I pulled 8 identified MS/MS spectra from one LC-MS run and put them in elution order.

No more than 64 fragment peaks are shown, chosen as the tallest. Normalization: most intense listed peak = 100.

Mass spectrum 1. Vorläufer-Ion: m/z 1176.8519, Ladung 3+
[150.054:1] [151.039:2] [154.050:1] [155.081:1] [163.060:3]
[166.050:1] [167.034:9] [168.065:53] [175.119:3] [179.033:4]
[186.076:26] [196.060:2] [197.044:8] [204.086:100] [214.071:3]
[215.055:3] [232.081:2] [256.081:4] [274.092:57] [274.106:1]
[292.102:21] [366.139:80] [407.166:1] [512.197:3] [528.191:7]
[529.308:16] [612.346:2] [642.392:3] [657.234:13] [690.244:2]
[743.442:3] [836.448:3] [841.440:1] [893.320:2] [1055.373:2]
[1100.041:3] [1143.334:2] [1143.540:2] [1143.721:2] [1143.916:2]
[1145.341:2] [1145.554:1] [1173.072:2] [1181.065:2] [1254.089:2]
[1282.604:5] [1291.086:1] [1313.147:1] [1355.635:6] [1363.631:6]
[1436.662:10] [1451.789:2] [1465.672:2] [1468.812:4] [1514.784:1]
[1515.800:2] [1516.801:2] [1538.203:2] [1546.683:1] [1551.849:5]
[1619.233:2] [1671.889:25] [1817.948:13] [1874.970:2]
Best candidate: VEAAQN[+2059.7349]LTLPGSLR
How sure: high
Residues whose order the peaks leave open: V1-L7, P10-L13
Ion assignments:
[150.054:1](n/a) [151.039:2](n/a) [154.050:1](n/a) [155.081:1](internal-PG) [163.060:3](n/a)
[166.050:1](n/a) [167.034:9](n/a) [168.065:53](HexNAc-2H2O oxonium) [175.119:3](y1) [179.033:4](n/a)
[186.076:26](HexNAc-H2O oxonium) [196.060:2](n/a) [197.044:8](n/a) [204.086:100](HexNAc oxonium) [214.071:3](n/a)
[215.055:3](n/a) [232.081:2](n/a) [256.081:4](n/a) [274.092:57](NeuAc-H2O oxonium) [274.106:1](n/a)
[292.102:21](NeuAc oxonium) [366.139:80](HexHexNAc oxonium) [407.166:1](n/a) [512.197:3](HexHexNAcFuc oxonium) [528.191:7](Hex2HexNAc oxonium)
[529.308:16](y5) [612.346:2](y12-NH3 2+) [642.392:3](y6) [657.234:13](HexHexNAcNeuAc oxonium) [690.244:2](n/a)
[743.442:3](y7) [836.448:3](Y1 2+) [841.440:1](n/a) [893.320:2](n/a) [1055.373:2](n/a)
[1100.041:3](Y4 2+) [1143.334:2](n/a) [1143.540:2](n/a) [1143.721:2](n/a) [1143.916:2](n/a)
[1145.341:2](n/a) [1145.554:1](n/a) [1173.072:2](n/a) [1181.065:2](Y5 2+) [1254.089:2](n/a)
[1282.604:5](n/a) [1291.086:1](n/a) [1313.147:1](n/a) [1355.635:6](n/a) [1363.631:6](n/a)
[1436.662:10](n/a) [1451.789:2](n/a) [1465.672:2](n/a) [1468.812:4](Y0) [1514.784:1](n/a)
[1515.800:2](n/a) [1516.801:2](n/a) [1538.203:2](n/a) [1546.683:1](n/a) [1551.849:5](n/a)
[1619.233:2](n/a) [1671.889:25](Y1) [1817.948:13](Y1+Fuc) [1874.970:2](Y2)

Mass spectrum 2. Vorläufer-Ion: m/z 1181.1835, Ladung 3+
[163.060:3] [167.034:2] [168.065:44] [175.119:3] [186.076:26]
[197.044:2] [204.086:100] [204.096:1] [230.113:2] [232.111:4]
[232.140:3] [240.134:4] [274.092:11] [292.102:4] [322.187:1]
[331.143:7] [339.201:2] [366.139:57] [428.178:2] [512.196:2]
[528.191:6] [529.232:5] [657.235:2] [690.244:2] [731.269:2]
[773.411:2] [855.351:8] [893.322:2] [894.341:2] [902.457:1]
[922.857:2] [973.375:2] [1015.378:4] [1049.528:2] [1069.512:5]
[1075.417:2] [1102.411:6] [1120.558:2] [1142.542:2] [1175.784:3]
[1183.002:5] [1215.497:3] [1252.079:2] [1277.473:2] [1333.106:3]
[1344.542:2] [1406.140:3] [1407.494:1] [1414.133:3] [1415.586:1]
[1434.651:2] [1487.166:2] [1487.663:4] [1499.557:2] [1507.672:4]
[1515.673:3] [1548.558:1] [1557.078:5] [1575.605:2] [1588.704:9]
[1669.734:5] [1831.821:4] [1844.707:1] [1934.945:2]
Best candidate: TLAGENQTAFEIEELNR, glycosylated (about 1607 Da of glycan, composition uncertain)
How sure: high
Ion assignments:
[163.060:3](n/a) [167.034:2](n/a) [168.065:44](HexNAc-2H2O oxonium) [175.119:3](y1) [186.076:26](HexNAc-H2O oxonium)
[197.044:2](n/a) [204.086:100](HexNAc oxonium) [204.096:1](n/a) [230.113:2](internal-QT) [232.111:4](n/a)
[232.140:3](n/a) [240.134:4](n/a) [274.092:11](n/a) [292.102:4](n/a) [322.187:1](n/a)
[331.143:7](n/a) [339.201:2](n/a) [366.139:57](HexHexNAc oxonium) [428.178:2](n/a) [512.196:2](HexHexNAcFuc oxonium)
[528.191:6](Hex2HexNAc oxonium) [529.232:5](n/a) [657.235:2](n/a) [690.244:2](n/a) [731.269:2](n/a)
[773.411:2](y6) [855.351:8](n/a) [893.322:2](n/a) [894.341:2](n/a) [902.457:1](y7)
[922.857:2](n/a) [973.375:2](n/a) [1015.378:4](n/a) [1049.528:2](y8) [1069.512:5](Y1 2+)
[1075.417:2](n/a) [1102.411:6](n/a) [1120.558:2](y9) [1142.542:2](Y1+Fuc 2+) [1175.784:3](n/a)
[1183.002:5](n/a) [1215.497:3](n/a) [1252.079:2](Y3 2+) [1277.473:2](n/a) [1333.106:3](Y4 2+)
[1344.542:2](n/a) [1406.140:3](n/a) [1407.494:1](n/a) [1414.133:3](Y5 2+) [1415.586:1](n/a)
[1434.651:2](n/a) [1487.166:2](n/a) [1487.663:4](n/a) [1499.557:2](n/a) [1507.672:4](n/a)
[1515.673:3](b14-H2O) [1548.558:1](n/a) [1557.078:5](n/a) [1575.605:2](n/a) [1588.704:9](n/a)
[1669.734:5](n/a) [1831.821:4](n/a) [1844.707:1](n/a) [1934.945:2](Y0)

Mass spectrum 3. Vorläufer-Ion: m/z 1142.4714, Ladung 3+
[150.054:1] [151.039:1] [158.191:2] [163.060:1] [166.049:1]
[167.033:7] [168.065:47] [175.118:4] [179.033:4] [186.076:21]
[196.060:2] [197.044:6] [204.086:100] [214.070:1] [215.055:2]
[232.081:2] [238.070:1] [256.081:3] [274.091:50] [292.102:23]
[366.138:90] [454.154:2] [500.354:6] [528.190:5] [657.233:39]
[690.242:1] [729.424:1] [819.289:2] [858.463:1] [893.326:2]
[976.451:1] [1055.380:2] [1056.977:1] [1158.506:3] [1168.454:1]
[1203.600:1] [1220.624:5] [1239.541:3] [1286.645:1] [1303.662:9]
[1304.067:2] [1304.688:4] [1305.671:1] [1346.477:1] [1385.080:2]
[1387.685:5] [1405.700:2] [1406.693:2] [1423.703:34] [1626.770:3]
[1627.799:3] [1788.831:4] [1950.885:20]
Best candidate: N[+2204.7724]FTENDLLVR
How sure: high
Residues whose order the peaks leave open: N1-T3, N5-D6, L7-V9
Ion assignments:
[150.054:1](n/a) [151.039:1](n/a) [158.191:2](n/a) [163.060:1](n/a) [166.049:1](n/a)
[167.033:7](n/a) [168.065:47](HexNAc-2H2O oxonium) [175.118:4](y1) [179.033:4](n/a) [186.076:21](HexNAc-H2O oxonium)
[196.060:2](n/a) [197.044:6](n/a) [204.086:100](HexNAc oxonium) [214.070:1](n/a) [215.055:2](n/a)
[232.081:2](n/a) [238.070:1](n/a) [256.081:3](n/a) [274.091:50](NeuAc-H2O oxonium) [292.102:23](NeuAc oxonium)
[366.138:90](HexHexNAc oxonium) [454.154:2](n/a) [500.354:6](y4) [528.190:5](Hex2HexNAc oxonium) [657.233:39](HexHexNAcNeuAc oxonium)
[690.242:1](n/a) [729.424:1](y6) [819.289:2](n/a) [858.463:1](y7) [893.326:2](n/a)
[976.451:1](n/a) [1055.380:2](n/a) [1056.977:1](Y5 2+) [1158.506:3](n/a) [1168.454:1](n/a)
[1203.600:1](n/a) [1220.624:5](Y0) [1239.541:3](n/a) [1286.645:1](n/a) [1303.662:9](n/a)
[1304.067:2](n/a) [1304.688:4](n/a) [1305.671:1](n/a) [1346.477:1](n/a) [1385.080:2](n/a)
[1387.685:5](n/a) [1405.700:2](n/a) [1406.693:2](n/a) [1423.703:34](Y1) [1626.770:3](Y2)
[1627.799:3](n/a) [1788.831:4](Y3) [1950.885:20](Y4)

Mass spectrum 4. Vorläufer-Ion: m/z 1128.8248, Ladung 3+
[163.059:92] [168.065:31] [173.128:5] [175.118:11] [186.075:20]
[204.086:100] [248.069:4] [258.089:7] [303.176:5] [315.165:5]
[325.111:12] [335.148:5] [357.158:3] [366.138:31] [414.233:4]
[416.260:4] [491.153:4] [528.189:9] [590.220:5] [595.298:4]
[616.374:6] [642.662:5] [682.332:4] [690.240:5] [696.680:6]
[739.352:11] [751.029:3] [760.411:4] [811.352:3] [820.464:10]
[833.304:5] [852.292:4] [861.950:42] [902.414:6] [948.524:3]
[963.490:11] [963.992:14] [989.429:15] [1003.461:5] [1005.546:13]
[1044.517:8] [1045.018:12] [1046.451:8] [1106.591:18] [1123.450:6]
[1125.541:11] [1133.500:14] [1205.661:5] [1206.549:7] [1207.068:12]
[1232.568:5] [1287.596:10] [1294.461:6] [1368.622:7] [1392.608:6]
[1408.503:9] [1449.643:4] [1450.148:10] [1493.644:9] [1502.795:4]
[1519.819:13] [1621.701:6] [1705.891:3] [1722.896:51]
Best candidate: SIN[+1864.6342]VTGQGFSLIQR
How sure: high
Residues whose order the peaks leave open: S1-N3, G8-F9, S10-L11
Ion assignments:
[163.059:92](n/a) [168.065:31](HexNAc-2H2O oxonium) [173.128:5](a2) [175.118:11](y1) [186.075:20](HexNAc-H2O oxonium)
[204.086:100](HexNAc oxonium) [248.069:4](n/a) [258.089:7](n/a) [303.176:5](y2) [315.165:5](b3)
[325.111:12](n/a) [335.148:5](n/a) [357.158:3](n/a) [366.138:31](HexHexNAc oxonium) [414.233:4](b4)
[416.260:4](y3) [491.153:4](n/a) [528.189:9](Hex2HexNAc oxonium) [590.220:5](n/a) [595.298:4](n/a)
[616.374:6](y5) [642.662:5](Y2 3+) [682.332:4](n/a) [690.240:5](n/a) [696.680:6](Y3 3+)
[739.352:11](n/a) [751.029:3](n/a) [760.411:4](Y0 2+) [811.352:3](n/a) [820.464:10](y7)
[833.304:5](n/a) [852.292:4](n/a) [861.950:42](Y1 2+) [902.414:6](n/a) [948.524:3](y8)
[963.490:11](Y2 2+) [963.992:14](Y2 2+ M+1) [989.429:15](n/a) [1003.461:5](n/a) [1005.546:13](y9)
[1044.517:8](Y3 2+) [1045.018:12](Y3 2+ M+1) [1046.451:8](n/a) [1106.591:18](y10) [1123.450:6](n/a)
[1125.541:11](Y4 2+) [1133.500:14](n/a) [1205.661:5](y11) [1206.549:7](n/a) [1207.068:12](n/a)
[1232.568:5](n/a) [1287.596:10](n/a) [1294.461:6](n/a) [1368.622:7](n/a) [1392.608:6](n/a)
[1408.503:9](n/a) [1449.643:4](n/a) [1450.148:10](n/a) [1493.644:9](n/a) [1502.795:4](n/a)
[1519.819:13](Y0) [1621.701:6](n/a) [1705.891:3](n/a) [1722.896:51](Y1)

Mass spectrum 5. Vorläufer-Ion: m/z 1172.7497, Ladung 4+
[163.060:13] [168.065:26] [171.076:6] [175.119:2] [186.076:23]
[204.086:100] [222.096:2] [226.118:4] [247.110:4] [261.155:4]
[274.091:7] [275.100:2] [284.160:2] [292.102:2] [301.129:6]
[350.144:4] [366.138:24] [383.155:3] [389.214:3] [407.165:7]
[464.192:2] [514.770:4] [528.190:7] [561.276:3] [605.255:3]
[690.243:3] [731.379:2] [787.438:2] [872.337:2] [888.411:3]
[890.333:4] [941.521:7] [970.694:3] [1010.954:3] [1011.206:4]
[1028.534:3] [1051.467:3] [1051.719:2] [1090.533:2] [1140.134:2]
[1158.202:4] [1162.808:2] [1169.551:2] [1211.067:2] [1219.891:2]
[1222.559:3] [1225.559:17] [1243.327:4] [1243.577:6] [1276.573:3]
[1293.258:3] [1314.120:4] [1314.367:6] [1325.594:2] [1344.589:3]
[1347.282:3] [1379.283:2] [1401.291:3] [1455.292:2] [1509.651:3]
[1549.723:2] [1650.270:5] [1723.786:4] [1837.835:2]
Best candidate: YHYNC[+57.0215]SLLDGTQLFTSHDYGAPQEATLGANK plus an N-glycan near 1216 Da; its composition is open
How sure: high
Ion assignments:
[163.060:13](n/a) [168.065:26](HexNAc-2H2O oxonium) [171.076:6](n/a) [175.119:2](n/a) [186.076:23](HexNAc-H2O oxonium)
[204.086:100](HexNAc oxonium) [222.096:2](n/a) [226.118:4](internal-PQ) [247.110:4](n/a) [261.155:4](y2)
[274.091:7](n/a) [275.100:2](n/a) [284.160:2](n/a) [292.102:2](n/a) [301.129:6](b2)
[350.144:4](n/a) [366.138:24](HexHexNAc oxonium) [383.155:3](n/a) [389.214:3](y4) [407.165:7](n/a)
[464.192:2](b3) [514.770:4](y10 2+) [528.190:7](Hex2HexNAc oxonium) [561.276:3](n/a) [605.255:3](n/a)
[690.243:3](n/a) [731.379:2](n/a) [787.438:2](n/a) [872.337:2](n/a) [888.411:3](n/a)
[890.333:4](n/a) [941.521:7](n/a) [970.694:3](n/a) [1010.954:3](n/a) [1011.206:4](n/a)
[1028.534:3](y10) [1051.467:3](b8) [1051.719:2](n/a) [1090.533:2](n/a) [1140.134:2](n/a)
[1158.202:4](n/a) [1162.808:2](n/a) [1169.551:2](n/a) [1211.067:2](y23 2+) [1219.891:2](n/a)
[1222.559:3](n/a) [1225.559:17](Y1 3+) [1243.327:4](n/a) [1243.577:6](n/a) [1276.573:3](n/a)
[1293.258:3](Y2 3+) [1314.120:4](n/a) [1314.367:6](n/a) [1325.594:2](n/a) [1344.589:3](n/a)
[1347.282:3](n/a) [1379.283:2](n/a) [1401.291:3](Y4 3+) [1455.292:2](Y5 3+) [1509.651:3](n/a)
[1549.723:2](n/a) [1650.270:5](n/a) [1723.786:4](n/a) [1837.835:2](Y1 2+)

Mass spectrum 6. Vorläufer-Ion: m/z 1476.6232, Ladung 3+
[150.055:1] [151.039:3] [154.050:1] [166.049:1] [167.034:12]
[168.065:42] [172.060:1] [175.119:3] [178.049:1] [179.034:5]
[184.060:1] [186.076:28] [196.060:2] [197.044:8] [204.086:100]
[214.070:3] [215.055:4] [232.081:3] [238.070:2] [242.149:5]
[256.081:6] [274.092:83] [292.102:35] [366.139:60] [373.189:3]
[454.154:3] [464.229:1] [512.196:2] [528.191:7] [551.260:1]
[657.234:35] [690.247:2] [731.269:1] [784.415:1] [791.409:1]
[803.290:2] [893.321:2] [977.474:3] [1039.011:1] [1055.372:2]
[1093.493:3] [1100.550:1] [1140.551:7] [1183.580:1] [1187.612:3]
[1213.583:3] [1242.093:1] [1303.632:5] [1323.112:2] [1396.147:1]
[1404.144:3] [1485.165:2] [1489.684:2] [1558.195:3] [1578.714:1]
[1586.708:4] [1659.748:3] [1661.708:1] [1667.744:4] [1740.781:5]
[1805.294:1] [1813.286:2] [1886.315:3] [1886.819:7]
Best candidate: IQMLSFAGEPLPQN[+2350.8304]SSMAR
How sure: high
Residues whose order the peaks leave open: I1-Q2, L4-A7, G8-E9, P10-L11, P12-N14, S16-A18
Ion assignments:
[150.055:1](n/a) [151.039:3](n/a) [154.050:1](n/a) [166.049:1](n/a) [167.034:12](n/a)
[168.065:42](HexNAc-2H2O oxonium) [172.060:1](n/a) [175.119:3](y1) [178.049:1](n/a) [179.034:5](n/a)
[184.060:1](n/a) [186.076:28](HexNAc-H2O oxonium) [196.060:2](n/a) [197.044:8](n/a) [204.086:100](HexNAc oxonium)
[214.070:3](n/a) [215.055:4](n/a) [232.081:3](n/a) [238.070:2](n/a) [242.149:5](b2)
[256.081:6](n/a) [274.092:83](NeuAc-H2O oxonium) [292.102:35](NeuAc oxonium) [366.139:60](HexHexNAc oxonium) [373.189:3](b3)
[454.154:3](n/a) [464.229:1](y4) [512.196:2](HexHexNAcFuc oxonium) [528.191:7](Hex2HexNAc oxonium) [551.260:1](y5)
[657.234:35](HexHexNAcNeuAc oxonium) [690.247:2](n/a) [731.269:1](n/a) [784.415:1](n/a) [791.409:1](b7)
[803.290:2](n/a) [893.321:2](n/a) [977.474:3](b9) [1039.011:1](Y0 2+) [1055.372:2](n/a)
[1093.493:3](n/a) [1100.550:1](y10) [1140.551:7](Y1 2+) [1183.580:1](n/a) [1187.612:3](b11)
[1213.583:3](Y1+Fuc 2+) [1242.093:1](Y2 2+) [1303.632:5](n/a) [1323.112:2](Y3 2+) [1396.147:1](n/a)
[1404.144:3](Y4 2+) [1485.165:2](Y5 2+) [1489.684:2](n/a) [1558.195:3](n/a) [1578.714:1](n/a)
[1586.708:4](n/a) [1659.748:3](n/a) [1661.708:1](n/a) [1667.744:4](n/a) [1740.781:5](n/a)
[1805.294:1](n/a) [1813.286:2](n/a) [1886.315:3](n/a) [1886.819:7](n/a)

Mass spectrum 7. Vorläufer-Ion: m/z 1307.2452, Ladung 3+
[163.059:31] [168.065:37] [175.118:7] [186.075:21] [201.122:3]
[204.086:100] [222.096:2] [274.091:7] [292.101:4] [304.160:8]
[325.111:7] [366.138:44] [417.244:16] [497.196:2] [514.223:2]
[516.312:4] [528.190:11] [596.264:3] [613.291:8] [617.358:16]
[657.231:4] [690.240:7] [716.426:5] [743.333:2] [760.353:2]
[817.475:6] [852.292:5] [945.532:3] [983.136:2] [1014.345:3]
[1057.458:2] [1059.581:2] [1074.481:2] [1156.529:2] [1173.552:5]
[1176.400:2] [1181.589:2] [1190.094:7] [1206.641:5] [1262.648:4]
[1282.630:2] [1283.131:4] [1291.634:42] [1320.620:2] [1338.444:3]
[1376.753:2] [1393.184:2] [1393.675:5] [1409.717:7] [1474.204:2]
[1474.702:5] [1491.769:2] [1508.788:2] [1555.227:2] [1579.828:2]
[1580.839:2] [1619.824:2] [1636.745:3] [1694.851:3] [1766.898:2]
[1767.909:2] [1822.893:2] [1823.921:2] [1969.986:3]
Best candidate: DLNGNVFQDAVFNQTVTVIER, glycosylated (about 1541 Da of glycan, composition uncertain)
How sure: high
Ion assignments:
[163.059:31](n/a) [168.065:37](HexNAc-2H2O oxonium) [175.118:7](y1) [186.075:21](HexNAc-H2O oxonium) [201.122:3](a2)
[204.086:100](HexNAc oxonium) [222.096:2](n/a) [274.091:7](n/a) [292.101:4](n/a) [304.160:8](y2)
[325.111:7](n/a) [366.138:44](HexHexNAc oxonium) [417.244:16](y3) [497.196:2](b5-NH3) [514.223:2](b5)
[516.312:4](y4) [528.190:11](Hex2HexNAc oxonium) [596.264:3](b6-NH3) [613.291:8](b6) [617.358:16](y5)
[657.231:4](n/a) [690.240:7](n/a) [716.426:5](y6) [743.333:2](b7-NH3) [760.353:2](b7)
[817.475:6](y7) [852.292:5](n/a) [945.532:3](y8) [983.136:2](Y3 3+) [1014.345:3](n/a)
[1057.458:2](b10-NH3) [1059.581:2](y9) [1074.481:2](b10) [1156.529:2](b11-NH3) [1173.552:5](b11)
[1176.400:2](n/a) [1181.589:2](n/a) [1190.094:7](Y0 2+) [1206.641:5](y10) [1262.648:4](n/a)
[1282.630:2](n/a) [1283.131:4](n/a) [1291.634:42](Y1 2+) [1320.620:2](b12) [1338.444:3](n/a)
[1376.753:2](y12) [1393.184:2](Y2 2+) [1393.675:5](Y2 2+ M+1) [1409.717:7](n/a) [1474.204:2](Y3 2+)
[1474.702:5](Y3 2+ M+1) [1491.769:2](y13) [1508.788:2](n/a) [1555.227:2](Y4 2+) [1579.828:2](n/a)
[1580.839:2](n/a) [1619.824:2](y14) [1636.745:3](n/a) [1694.851:3](n/a) [1766.898:2](y15)
[1767.909:2](y15 M+1) [1822.893:2](n/a) [1823.921:2](n/a) [1969.986:3](n/a)

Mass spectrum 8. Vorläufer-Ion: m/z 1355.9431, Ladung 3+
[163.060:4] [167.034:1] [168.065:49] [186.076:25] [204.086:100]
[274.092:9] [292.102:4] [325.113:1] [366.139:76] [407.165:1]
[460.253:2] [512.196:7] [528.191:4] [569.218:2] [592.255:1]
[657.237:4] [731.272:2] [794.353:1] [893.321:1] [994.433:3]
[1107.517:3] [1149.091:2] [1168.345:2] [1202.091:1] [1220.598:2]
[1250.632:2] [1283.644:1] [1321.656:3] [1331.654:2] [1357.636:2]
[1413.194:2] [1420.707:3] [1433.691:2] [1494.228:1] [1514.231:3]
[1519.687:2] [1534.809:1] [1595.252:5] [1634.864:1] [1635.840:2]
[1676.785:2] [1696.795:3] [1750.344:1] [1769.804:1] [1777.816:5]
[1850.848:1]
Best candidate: FVNVTIVTILAETTSDNEK, glycosylated (about 1972 Da of glycan, composition uncertain)
How sure: high
Ion assignments:
[163.060:4](n/a) [167.034:1](n/a) [168.065:49](HexNAc-2H2O oxonium) [186.076:25](HexNAc-H2O oxonium) [204.086:100](HexNAc oxonium)
[274.092:9](n/a) [292.102:4](n/a) [325.113:1](n/a) [366.139:76](HexHexNAc oxonium) [407.165:1](n/a)
[460.253:2](b4) [512.196:7](HexHexNAcFuc oxonium) [528.191:4](Hex2HexNAc oxonium) [569.218:2](n/a) [592.255:1](y5)
[657.237:4](n/a) [731.272:2](n/a) [794.353:1](y7) [893.321:1](n/a) [994.433:3](y9)
[1107.517:3](y10) [1149.091:2](Y1 2+) [1168.345:2](n/a) [1202.091:1](n/a) [1220.598:2](y11)
[1250.632:2](Y2 2+) [1283.644:1](n/a) [1321.656:3](y12) [1331.654:2](Y3 2+) [1357.636:2](n/a)
[1413.194:2](n/a) [1420.707:3](y13) [1433.691:2](n/a) [1494.228:1](n/a) [1514.231:3](n/a)
[1519.687:2](n/a) [1534.809:1](n/a) [1595.252:5](n/a) [1634.864:1](y15) [1635.840:2](n/a)
[1676.785:2](n/a) [1696.795:3](n/a) [1750.344:1](n/a) [1769.804:1](n/a) [1777.816:5](n/a)
[1850.848:1](n/a)

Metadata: The proteins were cleaved with trypsin. These are HCD spectra.